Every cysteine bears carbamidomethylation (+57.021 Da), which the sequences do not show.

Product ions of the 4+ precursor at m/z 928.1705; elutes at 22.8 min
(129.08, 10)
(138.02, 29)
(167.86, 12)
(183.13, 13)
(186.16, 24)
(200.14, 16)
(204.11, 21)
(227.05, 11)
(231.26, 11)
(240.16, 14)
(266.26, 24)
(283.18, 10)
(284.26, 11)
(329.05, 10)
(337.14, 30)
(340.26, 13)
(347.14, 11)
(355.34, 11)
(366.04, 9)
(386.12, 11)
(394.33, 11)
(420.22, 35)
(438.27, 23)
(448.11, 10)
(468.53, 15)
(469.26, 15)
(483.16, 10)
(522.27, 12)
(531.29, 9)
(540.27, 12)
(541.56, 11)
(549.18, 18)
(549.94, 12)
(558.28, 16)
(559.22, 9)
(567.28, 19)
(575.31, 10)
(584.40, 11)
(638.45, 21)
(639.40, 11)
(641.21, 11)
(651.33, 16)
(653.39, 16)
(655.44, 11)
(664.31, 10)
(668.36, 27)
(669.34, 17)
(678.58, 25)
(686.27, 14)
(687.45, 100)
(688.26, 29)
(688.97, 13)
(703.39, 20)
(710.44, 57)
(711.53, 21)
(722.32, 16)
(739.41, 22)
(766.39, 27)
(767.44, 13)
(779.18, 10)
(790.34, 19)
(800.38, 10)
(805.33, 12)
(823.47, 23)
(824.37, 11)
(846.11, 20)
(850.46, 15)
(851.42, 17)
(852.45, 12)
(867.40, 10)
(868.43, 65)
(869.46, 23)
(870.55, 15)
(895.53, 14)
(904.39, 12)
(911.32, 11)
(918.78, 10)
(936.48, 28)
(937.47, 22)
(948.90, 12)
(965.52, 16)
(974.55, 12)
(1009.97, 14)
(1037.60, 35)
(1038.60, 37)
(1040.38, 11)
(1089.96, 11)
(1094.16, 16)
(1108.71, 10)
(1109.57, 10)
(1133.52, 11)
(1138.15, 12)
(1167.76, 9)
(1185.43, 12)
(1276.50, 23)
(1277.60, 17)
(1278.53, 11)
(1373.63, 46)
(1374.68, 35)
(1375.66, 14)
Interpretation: AQEGPGQAEPPAATEAQGADSENEPPAATPEPHEAEK picked at isotope +1
Confidence in the match: 0.85
Next best: none close
Chemical formula: C154H234N44O63
Intensity explained: 43%
Backbone bonds with an ion: 18 of 36
Observed mass: 3708.653 Da (M+1 peak)
Residues the ladder does not order: A1-Q2, E3-G4, P5-G6, P11-A12, A13-E15, A16-Q17, D20-E24, P25-A28, P32-E34, A35-K37
Marked peaks: {"347.14": "y3", "710.44": "y6", "420.22": "y7(2+)", "936.48": "y8", "1037.60": "y9", "1373.63": "y13", "687.45": "y13(2+)", "974.55": "y18(2+)", "1009.97": "y19(2+)", "1038.60": "y20(2+)", "1138.15": "y22(2+)", "200.14": "b2", "386.12": "b4", "540.27": "b6", "668.36": "b7", "739.41": "b8", "868.43": "b9", "965.52": "b10", "1133.52": "b12", "846.11": "b18(2+)", "183.13": "b2-NH3", "522.27": "b6-H2O", "651.33": "b7-NH3", "722.32": "b8-NH3", "850.46": "b9-H2O", "851.42": "b9-NH3", "1108.71": "y10 or y33(3+)", "711.53": "y6 13C", "869.46": "b9 13C", "1374.68": "y13 13C"}

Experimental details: The biological material was derived from Sus scrofa domesticus. Sample details: strain: Yorkshire; material: seminal plasma extracellular vesicles; extract: ultracentrifugation-isolated vesicles, urea lysis, FASP trypsin digest. Protein cleavage by trypsin. MS2 spectra: HCD, acquired on Orbitrap Fusion. The fragment scans are low resolution (about ±0.5 m/z).